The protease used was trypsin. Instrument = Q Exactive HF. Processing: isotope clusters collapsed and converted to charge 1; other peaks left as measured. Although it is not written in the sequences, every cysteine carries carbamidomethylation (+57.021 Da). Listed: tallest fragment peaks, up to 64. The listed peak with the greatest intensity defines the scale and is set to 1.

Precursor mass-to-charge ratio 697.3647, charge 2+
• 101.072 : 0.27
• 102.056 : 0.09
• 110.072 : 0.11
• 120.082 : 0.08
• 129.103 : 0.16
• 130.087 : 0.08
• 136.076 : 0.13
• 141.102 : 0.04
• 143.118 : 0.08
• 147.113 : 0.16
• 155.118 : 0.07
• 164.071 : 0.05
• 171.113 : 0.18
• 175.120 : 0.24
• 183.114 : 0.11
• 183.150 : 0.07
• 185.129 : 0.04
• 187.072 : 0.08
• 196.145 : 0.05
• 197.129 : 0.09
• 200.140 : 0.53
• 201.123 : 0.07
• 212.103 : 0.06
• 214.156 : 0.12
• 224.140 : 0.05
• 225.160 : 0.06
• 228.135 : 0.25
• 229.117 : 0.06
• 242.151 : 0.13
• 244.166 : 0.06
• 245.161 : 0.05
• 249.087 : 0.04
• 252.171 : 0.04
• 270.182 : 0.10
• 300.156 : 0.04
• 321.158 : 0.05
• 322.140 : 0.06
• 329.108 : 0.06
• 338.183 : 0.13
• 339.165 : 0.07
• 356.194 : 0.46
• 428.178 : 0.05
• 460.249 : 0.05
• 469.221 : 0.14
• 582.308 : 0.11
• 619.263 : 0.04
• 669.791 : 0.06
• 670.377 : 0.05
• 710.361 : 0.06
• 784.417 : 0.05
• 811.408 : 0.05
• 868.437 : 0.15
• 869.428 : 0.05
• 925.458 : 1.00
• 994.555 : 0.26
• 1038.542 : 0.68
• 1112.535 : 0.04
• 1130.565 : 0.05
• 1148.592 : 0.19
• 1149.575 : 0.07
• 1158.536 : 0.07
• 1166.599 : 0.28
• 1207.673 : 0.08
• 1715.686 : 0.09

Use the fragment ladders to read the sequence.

The 2+ precursor ion, m/z 697.3647, has neutral mass 1392.715 Da.

y series (read from the C-terminus; start 19.018, water plus a proton):
y1 175.120: +156.102 = R
y2 338.183: +163.063 = Y
y3 469.221: +131.038 = M
y4 582.308: +113.087 = L/I
y5 710.361: +128.053 = Q
y6 811.408: +101.047 = T
y7 868.437: +57.029 = G
y8 925.458: +57.021 = G
y9 1038.542: +113.084 = L/I
y10 1166.599: +128.057 = Q
Step from the last y ion to MH+: 227.12 = a gap consistent with A + R, or L/I + N, or Q + V

For the b series, read from the N-terminus and start from a proton (1.007):
b2 228.135: +227.128 = a gap consistent with A + R, or L/I + N, or Q + V
b3 356.194: +128.059 = Q

Result: [227.128]QLGGTQLMYR, incomplete where a mass is shown. Read L as L or I.

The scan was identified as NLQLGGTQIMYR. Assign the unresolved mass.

Gap 227.128 -> NL (227.127)
Peptide mass: 1392.718 Da (calculated).

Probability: 99%
What each peak is:
imm. Q: 101.07
imm. Y: 136.08
internal LG-CO: 143.12
internal LG: 171.11
y1: 175.12
a2: 200.14
internal LQ-CO: 214.16
b2: 228.14
internal LQ: 242.15
y2-NH3: 321.16
y2: 338.18
b3-NH3: 339.17
b3: 356.19
y3: 469.22
y4: 582.31
y5: 710.36
y6: 811.41
y7: 868.44
y8: 925.46
y9: 1038.54
y10-H2O: 1148.59
y10-NH3: 1149.58
y10: 1166.60